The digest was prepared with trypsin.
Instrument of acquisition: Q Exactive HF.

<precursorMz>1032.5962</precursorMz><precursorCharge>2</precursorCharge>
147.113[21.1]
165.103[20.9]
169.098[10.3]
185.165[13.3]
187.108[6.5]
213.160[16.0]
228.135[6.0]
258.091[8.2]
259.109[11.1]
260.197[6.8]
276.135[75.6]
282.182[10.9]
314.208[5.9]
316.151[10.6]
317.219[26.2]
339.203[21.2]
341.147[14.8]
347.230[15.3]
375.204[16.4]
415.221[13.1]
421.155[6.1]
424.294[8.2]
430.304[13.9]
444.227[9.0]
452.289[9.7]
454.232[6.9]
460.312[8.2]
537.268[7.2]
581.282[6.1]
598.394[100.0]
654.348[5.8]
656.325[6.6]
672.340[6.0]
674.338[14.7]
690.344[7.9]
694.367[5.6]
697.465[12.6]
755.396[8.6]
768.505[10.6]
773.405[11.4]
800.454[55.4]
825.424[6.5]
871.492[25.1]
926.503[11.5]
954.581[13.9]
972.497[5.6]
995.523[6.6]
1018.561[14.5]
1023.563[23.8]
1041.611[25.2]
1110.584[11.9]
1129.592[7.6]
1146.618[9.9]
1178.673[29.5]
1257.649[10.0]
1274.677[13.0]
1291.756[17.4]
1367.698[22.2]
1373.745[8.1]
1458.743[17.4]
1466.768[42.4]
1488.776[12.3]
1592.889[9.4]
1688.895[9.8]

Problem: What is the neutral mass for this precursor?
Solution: Applying (m/z − 1.00728) × 2 yields 2063.178 Da.

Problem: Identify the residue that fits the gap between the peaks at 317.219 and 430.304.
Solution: Gap: 113.085 | Match: leucine or isoleucine (L/I) | Residue mass: 113.084

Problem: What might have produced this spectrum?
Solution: VLTSASDVLHSWAVPALGIK
Match confidence: 90%

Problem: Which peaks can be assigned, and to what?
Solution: 598.394 (y6) | 1466.768 (b14) | 1178.673 (y11) | 317.219 (y3) | 1041.611 (y10) | 1367.698 (b13) | 339.203 (AVPA internal) | 147.113 (y1) | 1291.756 (y12) | 213.160 (b2) | 674.338 (b7) | 430.304 (y4) | 954.581 (y9) | 185.165 (a2) | 415.221 (SDVL internal) | 697.465 (y7) | 1110.584 (b11) | 926.503 (y18^2+) | 773.405 (b8) | 282.182 (PAL internal) | 768.505 (y8) | 169.098 (PA internal) | 452.289 (PALGI internal) | 1592.889 (y15) | 444.227 (SWAV internal) | 755.396 (b8-H2O) | 260.197 (y2) | 656.325 (b7-H2O) | 314.208 (b3)

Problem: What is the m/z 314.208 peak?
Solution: m/z 314.208 is identified as b3, representing the first 3 residues (VLT), charge 1+.

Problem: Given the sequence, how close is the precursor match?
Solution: From the calculated m/z, 1032.5780, an error of +17.6 ppm follows.

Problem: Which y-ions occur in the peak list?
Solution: y1, y2, y3, y4, y6, y7, y8, y9, y10, y11, y12, y15 and y18.